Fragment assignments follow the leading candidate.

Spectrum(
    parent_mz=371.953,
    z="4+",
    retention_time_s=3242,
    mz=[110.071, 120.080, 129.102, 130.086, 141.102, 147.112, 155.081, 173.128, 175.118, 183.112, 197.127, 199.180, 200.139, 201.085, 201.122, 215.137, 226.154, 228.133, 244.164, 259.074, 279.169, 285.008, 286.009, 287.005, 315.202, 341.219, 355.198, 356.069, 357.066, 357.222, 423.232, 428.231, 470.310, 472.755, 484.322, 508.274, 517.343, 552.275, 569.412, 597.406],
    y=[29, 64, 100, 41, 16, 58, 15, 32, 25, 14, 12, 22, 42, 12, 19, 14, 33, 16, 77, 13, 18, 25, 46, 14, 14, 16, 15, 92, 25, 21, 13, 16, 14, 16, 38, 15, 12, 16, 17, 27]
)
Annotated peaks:
mz,ion
129.102,y1-H2O
130.086,y1-NH3
147.112,y1
200.139,a2
226.154,y2-H2O
228.133,b2
244.164,y2
315.202,y5++
341.219,b3
355.198,y3-H2O
428.231,y7-H2O++
472.755,y8++
508.274,y9++
Match: NLIEAAEDKKEPK
Chance of being right: 99%
Other candidates: none
Modifications: none
Chemical formula: C64H109N17O23
Explained intensity: 41%
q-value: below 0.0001
Taxon: Saccharomyces cerevisiae
Residues whose order the peaks leave open: N1-L2, A6-D8, K9-E11

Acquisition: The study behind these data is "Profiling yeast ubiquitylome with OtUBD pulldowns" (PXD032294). Source organism: Saccharomyces cerevisiae. Recorded for this sample: material: whole cell lysate, affinity pulldown eluate; medium: YPD; time: mid-exponential phase. Cleaved with trypsin. Spectrometer: Q Exactive.